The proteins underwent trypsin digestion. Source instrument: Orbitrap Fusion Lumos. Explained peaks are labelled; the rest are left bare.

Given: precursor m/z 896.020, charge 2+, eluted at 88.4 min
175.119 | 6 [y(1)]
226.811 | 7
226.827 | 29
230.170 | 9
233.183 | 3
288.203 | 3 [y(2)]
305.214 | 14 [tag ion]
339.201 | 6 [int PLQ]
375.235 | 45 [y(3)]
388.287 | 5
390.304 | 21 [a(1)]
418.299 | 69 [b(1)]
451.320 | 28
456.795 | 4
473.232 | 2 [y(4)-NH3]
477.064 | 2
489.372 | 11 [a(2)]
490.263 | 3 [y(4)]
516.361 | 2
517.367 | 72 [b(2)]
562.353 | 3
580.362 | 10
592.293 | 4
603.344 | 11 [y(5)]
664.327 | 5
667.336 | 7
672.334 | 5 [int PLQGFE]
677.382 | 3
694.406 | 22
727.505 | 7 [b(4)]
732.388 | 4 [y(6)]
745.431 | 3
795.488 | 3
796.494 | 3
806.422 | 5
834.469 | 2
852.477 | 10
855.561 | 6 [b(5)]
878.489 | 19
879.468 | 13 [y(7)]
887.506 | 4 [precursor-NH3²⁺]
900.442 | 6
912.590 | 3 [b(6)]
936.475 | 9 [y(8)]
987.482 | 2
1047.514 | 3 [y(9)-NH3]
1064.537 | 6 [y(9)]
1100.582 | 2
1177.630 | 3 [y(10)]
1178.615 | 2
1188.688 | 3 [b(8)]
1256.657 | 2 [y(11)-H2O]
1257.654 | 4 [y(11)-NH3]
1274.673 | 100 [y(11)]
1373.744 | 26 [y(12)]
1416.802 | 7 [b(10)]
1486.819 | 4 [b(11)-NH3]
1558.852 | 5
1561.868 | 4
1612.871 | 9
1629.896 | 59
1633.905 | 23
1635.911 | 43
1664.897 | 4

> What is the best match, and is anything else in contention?
  (tmtpro)-LVPLQGFELDSLR (firm, 99%)

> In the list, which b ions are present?
b1, b2, b4, b5, b6, b8 and b10.

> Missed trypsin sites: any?
None were missed.

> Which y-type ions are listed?
y1, y2, y3, y4, y5, y6, y7, y8, y9, y10, y11 and y12.

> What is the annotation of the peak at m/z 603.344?
Assignment for m/z 603.344: y(5), i.e. the last 5 residues (LDSLR), charge 1+.